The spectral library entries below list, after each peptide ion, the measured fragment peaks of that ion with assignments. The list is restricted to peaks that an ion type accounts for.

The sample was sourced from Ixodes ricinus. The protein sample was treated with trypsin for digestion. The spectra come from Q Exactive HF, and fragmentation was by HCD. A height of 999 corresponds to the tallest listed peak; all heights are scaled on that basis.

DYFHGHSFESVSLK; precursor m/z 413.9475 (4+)
347.229|999 y3
120.081|959 imm. F
147.113|953 y1
251.103|830 a2
173.128|797 SL-CO internal
130.086|642 y1-NH3
129.103|454 y1-H2O
136.076|280 imm. Y
260.197|272 y2
110.071|249 imm. H
422.673|230 b7^2
379.158|220 b6^2
595.235|180 b10-H2O^2
279.100|175 b2
195.087|170 HG internal
560.726|138 b9^2
207.113|132 SF-CO internal
201.124|126 SL internal
757.296|120 b6
487.204|113 b8-H2O^2
174.118|107 y3^2
446.297|106 y4
533.329|105 y5
235.108|97 SF internal
Reliability: very strong, 99%

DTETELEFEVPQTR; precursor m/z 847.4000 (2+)
501.279|999 y4
876.459|590 y7
1005.500|500 y8
600.347|395 y5
1118.586|378 y9
729.390|253 y6
328.114|196 b3-H2O
429.162|155 b4-H2O
558.204|139 b5-H2O
484.253|136 y4-NH3
199.072|128 b2-H2O
1247.630|125 y10
231.097|113 TE internal
213.087|103 TE-H2O internal
217.082|94 b2
1348.673|89 y11
175.119|88 y1
447.173|80 b4
576.217|78 b5
346.124|78 b3
987.482|68 y8-H2O
243.134|63 EL internal
189.087|62 a2
671.286|57 b6-H2O
818.341|49 b7
344.183|48 TEL internal
226.118|47 PQ internal
689.297|46 b6
215.140|45 EL-CO internal
800.329|43 b7-H2O
Reliability: very strong, 99%

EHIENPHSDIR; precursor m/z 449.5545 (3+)
288.204|999 y2
249.099|571 b2-H2O
110.072|518 imm. H
490.262|276 y4
724.375|244 y6
267.107|235 b2
362.693|214 y6^2
175.120|169 y1
314.164|158 y5^2
Reliability: very strong, 99%